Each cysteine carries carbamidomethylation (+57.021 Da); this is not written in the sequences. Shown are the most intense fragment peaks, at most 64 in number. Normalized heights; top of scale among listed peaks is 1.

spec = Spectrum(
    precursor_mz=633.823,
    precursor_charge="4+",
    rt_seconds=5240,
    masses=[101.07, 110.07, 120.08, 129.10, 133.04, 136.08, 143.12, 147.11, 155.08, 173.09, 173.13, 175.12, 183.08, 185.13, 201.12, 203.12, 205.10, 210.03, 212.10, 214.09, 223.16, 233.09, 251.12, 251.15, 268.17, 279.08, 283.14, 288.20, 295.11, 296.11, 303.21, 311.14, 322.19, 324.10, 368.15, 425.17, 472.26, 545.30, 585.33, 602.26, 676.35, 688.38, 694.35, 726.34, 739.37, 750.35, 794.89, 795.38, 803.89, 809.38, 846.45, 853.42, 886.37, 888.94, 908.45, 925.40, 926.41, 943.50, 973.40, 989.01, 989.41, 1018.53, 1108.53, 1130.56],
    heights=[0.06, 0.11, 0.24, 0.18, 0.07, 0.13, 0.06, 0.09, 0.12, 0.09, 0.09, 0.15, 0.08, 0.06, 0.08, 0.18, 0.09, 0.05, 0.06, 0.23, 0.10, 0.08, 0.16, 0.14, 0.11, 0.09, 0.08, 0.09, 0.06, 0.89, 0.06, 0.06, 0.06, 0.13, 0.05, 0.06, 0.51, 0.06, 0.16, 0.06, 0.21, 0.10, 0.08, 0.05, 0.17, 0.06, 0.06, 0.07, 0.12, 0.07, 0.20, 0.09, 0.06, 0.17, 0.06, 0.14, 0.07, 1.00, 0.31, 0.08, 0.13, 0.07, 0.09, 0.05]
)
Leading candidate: EAGAGGLSIAVEGPSKAEVDFEDRK
Certainty: very likely, 90%
Other possibilities: none
Chemical formula: C108H174N30O40 | Calculated monoisotopic mass: 2531.2504 Da | Bond coverage: 11 of 24 | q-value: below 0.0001 | Precursor neutral mass: 2531.263 Da | Stretches of unproven order: E1-L7, S8-I9, G13-K16, A17-E18, F21-D23
Fragment assignments: Imm-F 120.08; y1-H2O 129.10; y1 147.11; a2 173.09; b2-H2O 183.08; y2 303.21; b4-H2O 311.14; b5-H2O 368.15; b6-H2O 425.17; y5-H2O 676.35; y5 694.35; y13^2 739.37; y14-H2O^2 794.89; y14-NH3^2 795.38; y14^2 803.89; y6 809.38; y15^2 853.42; y16^2 888.94; y7 908.45; y18^2 989.01; y9 1108.53

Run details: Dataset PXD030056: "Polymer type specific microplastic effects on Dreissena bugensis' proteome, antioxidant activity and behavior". Organism: Dreissena rostriformis bugensis. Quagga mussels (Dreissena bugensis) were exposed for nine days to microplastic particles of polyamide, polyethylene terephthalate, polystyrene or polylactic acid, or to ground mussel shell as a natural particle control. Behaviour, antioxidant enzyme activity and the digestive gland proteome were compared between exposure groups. Conditions of this sample: material: digestive gland. Digestion of the proteins employed trypsin. Data were collected on Q Exactive HF-X.